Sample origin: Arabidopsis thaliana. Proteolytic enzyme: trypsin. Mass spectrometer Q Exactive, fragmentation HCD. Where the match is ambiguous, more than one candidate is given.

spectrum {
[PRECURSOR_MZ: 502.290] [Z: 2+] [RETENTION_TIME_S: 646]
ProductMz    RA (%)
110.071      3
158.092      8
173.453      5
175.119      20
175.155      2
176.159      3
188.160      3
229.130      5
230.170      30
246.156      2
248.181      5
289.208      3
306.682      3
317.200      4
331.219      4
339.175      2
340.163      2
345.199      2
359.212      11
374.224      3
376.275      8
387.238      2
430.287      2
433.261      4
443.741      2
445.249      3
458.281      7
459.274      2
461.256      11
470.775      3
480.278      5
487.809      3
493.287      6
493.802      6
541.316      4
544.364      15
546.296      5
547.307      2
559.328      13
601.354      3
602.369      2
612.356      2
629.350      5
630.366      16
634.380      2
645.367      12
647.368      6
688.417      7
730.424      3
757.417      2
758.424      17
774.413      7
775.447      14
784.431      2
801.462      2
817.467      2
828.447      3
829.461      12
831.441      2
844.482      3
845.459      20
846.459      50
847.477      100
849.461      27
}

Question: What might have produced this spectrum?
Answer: (tmt)-EVTAQAR
Probability correct: 99%
Lower-ranked matches: nothing close

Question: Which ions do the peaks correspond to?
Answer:
175.119	y1
246.156	y2
445.249	y4
546.296	y5
645.367	y6
359.212	b1
458.281	b2
559.328	b3
630.366	b4
758.424	b5
829.461	b6
158.092	y1-NH3
229.130	y2-NH3
541.316	b3-H2O
612.356	b4-H2O
331.219	a1
430.287	a2
602.369	a4
730.424	a5
801.462	a6
493.287	precursor-H2O^2
230.170	intact tag

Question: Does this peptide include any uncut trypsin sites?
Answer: The peptide contains none.

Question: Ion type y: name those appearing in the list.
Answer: y1, y2, y4, y5 and y6.

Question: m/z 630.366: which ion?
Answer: Peak m/z 630.366 -> b4: the first 4 residues (EVTA), charge 1+.